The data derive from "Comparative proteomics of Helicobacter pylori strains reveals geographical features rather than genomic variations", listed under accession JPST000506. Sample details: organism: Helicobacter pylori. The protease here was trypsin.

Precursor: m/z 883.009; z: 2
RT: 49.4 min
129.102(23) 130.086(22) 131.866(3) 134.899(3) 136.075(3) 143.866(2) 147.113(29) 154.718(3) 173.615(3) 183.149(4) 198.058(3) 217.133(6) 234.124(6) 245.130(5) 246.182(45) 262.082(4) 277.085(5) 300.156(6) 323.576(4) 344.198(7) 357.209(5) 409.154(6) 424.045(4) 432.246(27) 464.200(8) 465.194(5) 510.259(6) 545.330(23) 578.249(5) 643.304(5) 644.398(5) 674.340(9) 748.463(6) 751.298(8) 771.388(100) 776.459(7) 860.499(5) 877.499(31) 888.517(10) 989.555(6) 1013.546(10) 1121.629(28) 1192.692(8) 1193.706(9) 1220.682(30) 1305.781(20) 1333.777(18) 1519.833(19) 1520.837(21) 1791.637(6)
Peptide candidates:
1) RLHAQGITPFVIGEVK [fairly high]
Chemical formula: C81H133N23O21
Matched intensity: 64%
Observed mass: 1764.003 Da
Interpreted peaks: {"y1 +K": 147.113, "y2 +V": 246.182, "y4 +GE": 432.246, "y5 +I": 545.330, "y6 +V": 644.398, "y8 +PF": 888.517, "y9 +T": 989.555, "b7": 776.459, "b8 +T": 877.499, "b10 +PF": 1121.629, "b11 +V": 1220.682, "b12 +I": 1333.777, "b14 +GE": 1519.833, "y1-H2O": 129.102, "y1-NH3": 130.086, "y3-H2O": 357.209, "a7": 748.463, "a11": 1192.692, "a12": 1305.781, "int(PF-CO)": 217.133, "int(PF)": 245.130, "int(IGE)": 300.156, "int(PFV)": 344.198, "b14+i": 1520.837}
Another precursor seems to contribute: NFM(+15.99)ENVIQPPISDDK/2 at m/z 881.92, with b3 409.154, y4 464.200, y6 674.340, y7 771.388